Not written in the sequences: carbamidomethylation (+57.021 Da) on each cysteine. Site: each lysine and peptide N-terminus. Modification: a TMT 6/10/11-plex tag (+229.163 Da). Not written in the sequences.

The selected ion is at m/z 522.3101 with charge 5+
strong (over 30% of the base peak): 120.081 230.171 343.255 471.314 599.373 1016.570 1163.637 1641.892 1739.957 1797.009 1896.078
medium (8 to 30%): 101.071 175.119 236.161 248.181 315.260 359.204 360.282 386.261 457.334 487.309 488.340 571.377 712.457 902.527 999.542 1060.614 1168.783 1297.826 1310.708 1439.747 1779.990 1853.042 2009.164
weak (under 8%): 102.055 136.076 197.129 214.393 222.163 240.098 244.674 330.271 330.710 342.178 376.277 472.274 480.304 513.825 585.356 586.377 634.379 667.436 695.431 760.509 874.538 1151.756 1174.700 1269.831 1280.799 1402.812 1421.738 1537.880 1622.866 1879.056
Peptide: IQQLVKEFFNGKEPSR - confident, 99%
Elemental formula: C111[13C]12H198N27[15N]3O31 | Mass error: -0.4 ppm | Intensity explained: 76% | Cleavages seen: 12 of 15 | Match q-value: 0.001 | From protein: Endoplasmic reticulum chaperone BiP (HSPA5, P11021) | Organism: Homo sapiens | Precursor neutral mass: 2606.514 Da | Order not fixed by the main ion series: G11-E13, P14-S15
Fragment annotation: Imm-Q = 101.07, Imm-E = 102.06, Imm-F = 120.08, y1 = 175.12, intact tag = 230.17, a1 = 315.26, y3-NH3 = 342.18, b1 = 343.26, y3 = 359.20, internal VK = 457.33, b2 = 471.31, internal KE = 487.31, a3 = 571.38, internal VKE = 586.38, b3 = 599.37, internal KEF = 634.38, b4-NH3 = 695.43, b4 = 712.46, y6 = 902.53, y7-NH3 = 999.54, y7 = 1016.57, b6-NH3 = 1151.76, y8 = 1163.64, b6 = 1168.78, a7 = 1269.83, b7-NH3 = 1280.80, b7 = 1297.83, y9 = 1310.71, y10-H2O = 1421.74, y10 = 1439.75, y11-NH3 = 1779.99, y11 = 1797.01, y12-NH3 = 1879.06, y12 = 1896.08, y13 = 2009.16

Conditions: The sample under study is from Homo sapiens. The sample: strain: iPSC line with NKX2-1 GFP and SFTPC tdTomato reporters; material: iPSC-derived alveolar epithelial type 2 cells; genotype: doxycycline-inducible KRAS G12D in AAVS1; extract: whole proteome; tmt mix: doxycycline vs vehicle. The protease used was trypsin. The experiment used Q Exactive HF-X as its mass spectrometer. Fragment m/z values are singly charged equivalents where a charge could be assigned, and as recorded otherwise.